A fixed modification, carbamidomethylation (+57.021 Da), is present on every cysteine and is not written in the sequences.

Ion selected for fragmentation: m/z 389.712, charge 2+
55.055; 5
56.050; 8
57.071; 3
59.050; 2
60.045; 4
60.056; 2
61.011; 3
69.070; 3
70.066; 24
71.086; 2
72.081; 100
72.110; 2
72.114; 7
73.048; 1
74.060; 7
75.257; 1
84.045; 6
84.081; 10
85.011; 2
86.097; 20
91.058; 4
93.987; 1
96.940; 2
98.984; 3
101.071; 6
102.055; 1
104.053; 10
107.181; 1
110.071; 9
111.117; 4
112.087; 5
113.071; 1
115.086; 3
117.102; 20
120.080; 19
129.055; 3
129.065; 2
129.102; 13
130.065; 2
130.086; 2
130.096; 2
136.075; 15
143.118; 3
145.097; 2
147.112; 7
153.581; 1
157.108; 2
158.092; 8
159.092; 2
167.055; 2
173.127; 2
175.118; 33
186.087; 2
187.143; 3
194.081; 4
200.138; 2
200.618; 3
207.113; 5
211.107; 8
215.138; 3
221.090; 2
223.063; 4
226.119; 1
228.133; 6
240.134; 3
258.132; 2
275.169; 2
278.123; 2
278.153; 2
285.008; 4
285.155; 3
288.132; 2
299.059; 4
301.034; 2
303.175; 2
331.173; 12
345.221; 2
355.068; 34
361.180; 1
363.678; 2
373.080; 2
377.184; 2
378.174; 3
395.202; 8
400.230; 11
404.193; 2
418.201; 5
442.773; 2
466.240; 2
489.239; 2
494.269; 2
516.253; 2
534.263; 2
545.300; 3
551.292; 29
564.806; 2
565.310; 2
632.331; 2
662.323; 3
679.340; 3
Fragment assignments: 175.118 y(1) +R, 395.202 y(3) +GY, 494.269 y(4) +V, 551.292 y(5) +G, 228.133 b(2) +VQ, 285.155 b(3) +G, 157.108 y(1)-H2O, 158.092 y(1)-NH3, 378.174 y(3)-NH3, 534.263 y(5)-NH3, 662.323 y(6)-NH3, 211.107 b(2)-NH3, 200.138 a(2), 72.081 immonium V, 84.045 immonium Q-NH3, 101.071 immonium Q, 112.087 immonium R-NH3, 136.075 immonium Y
Likeliest peptide: VQGVGYR
Estimated probability: 0.98
PTMs: none | Theoretical neutral mass: 777.4133 Da | Explained intensity: 39% | Cleavages seen: 4 of 6 | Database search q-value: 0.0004 | Protein match: acylphosphatase (NITMOv2_1140, A0A0K2G9C2) | Taxon: Nitrospira moscoviensis | Observed mass: 777.409 Da | Residues the ladder does not order: V1-Q2, G5-Y6

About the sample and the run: The sample originates from Nitrospira moscoviensis. Recorded for this sample: run type: fraction series; strain: M-1; genome: NZ_CP011801.1; material: cells; medium: NOB mineral salts medium with nitrite; setting: membrane bioreactor, steady state; extract: soluble protein fraction, high pH reversed-phase fractionated; fraction: high pH fraction 3. Proteolytic enzyme: trypsin. Note that the instrument was Q Exactive.